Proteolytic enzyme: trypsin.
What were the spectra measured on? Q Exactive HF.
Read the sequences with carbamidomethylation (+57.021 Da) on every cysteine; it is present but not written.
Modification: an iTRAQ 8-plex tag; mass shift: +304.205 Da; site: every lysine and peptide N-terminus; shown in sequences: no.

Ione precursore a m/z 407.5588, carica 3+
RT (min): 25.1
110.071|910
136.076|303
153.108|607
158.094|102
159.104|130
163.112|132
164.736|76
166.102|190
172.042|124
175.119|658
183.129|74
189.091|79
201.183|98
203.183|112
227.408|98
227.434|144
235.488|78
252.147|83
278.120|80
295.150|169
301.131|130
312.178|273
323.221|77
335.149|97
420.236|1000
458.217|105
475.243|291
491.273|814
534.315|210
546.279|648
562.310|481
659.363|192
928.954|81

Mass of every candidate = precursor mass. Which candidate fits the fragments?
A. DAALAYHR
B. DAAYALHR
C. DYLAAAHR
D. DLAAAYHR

A fits best. b and y ions that find a matching peak: 8 for A, 6 for B, 3 for C and 5 for D.

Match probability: 0.99
Interpreted peaks:
110.07: imm H
136.08: imm Y
158.09: y1-NH3
175.12: y1
295.15: y2-NH3
301.13: int YH
312.18: y2
420.24: b1
458.22: y3-NH3
475.24: y3
491.27: b2
534.32: a3
546.28: y4
562.31: b3
659.36: y5